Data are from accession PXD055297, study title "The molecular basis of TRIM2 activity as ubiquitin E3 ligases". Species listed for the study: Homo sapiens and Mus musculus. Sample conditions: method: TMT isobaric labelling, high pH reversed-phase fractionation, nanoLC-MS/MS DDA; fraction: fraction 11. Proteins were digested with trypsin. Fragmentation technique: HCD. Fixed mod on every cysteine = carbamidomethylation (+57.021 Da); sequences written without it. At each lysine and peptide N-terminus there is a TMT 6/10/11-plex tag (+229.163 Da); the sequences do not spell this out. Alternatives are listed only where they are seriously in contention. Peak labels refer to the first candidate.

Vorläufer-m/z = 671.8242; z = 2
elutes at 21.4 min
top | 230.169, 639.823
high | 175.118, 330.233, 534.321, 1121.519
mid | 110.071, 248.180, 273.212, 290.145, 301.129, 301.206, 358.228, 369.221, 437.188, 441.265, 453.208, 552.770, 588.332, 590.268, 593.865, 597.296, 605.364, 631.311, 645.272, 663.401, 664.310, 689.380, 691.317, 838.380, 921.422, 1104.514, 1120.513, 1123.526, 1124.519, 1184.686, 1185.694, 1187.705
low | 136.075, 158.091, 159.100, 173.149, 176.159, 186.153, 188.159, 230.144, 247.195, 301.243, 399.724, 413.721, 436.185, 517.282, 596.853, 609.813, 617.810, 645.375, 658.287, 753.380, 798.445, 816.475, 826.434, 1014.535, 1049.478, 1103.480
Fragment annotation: 175.118 [y1 +R]; 290.145 [y2 +D]; 453.208 [y3 +Y]; 590.268 [y4 +H]; 691.317 [y5 +T]; 838.380 [y6 +F]; 358.228 [b1 +Q]; 753.380 [b4 +M(+15.99)FT]; 158.091 [y1-NH3]; 436.185 [y3-NH3]; 921.422 [y7-CH4SO]; 441.265 [b2-CH4SO]; 588.332 [b3-CH4SO]; 689.380 [b4-CH4SO]; 826.434 [b5-CH4SO]; 330.233 [a1]; 639.823 [parent-CH4SO^2]; 110.071 [imm(H)]; 136.075 [imm(Y)]; 230.169 [whole tag]
Match: QM(+15.99)FTHYDR, probability 0.99
Modified residues: oxidation on M2; Elemental formula: C56[13C]4H88N15[15N]O17S; Theoretical neutral mass: 1341.6339 Da; Precursor error: -0.0 ppm; Share of listed intensity explained: 53%; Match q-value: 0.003; Precursor neutral mass: 1341.634 Da; Order taken from the database: none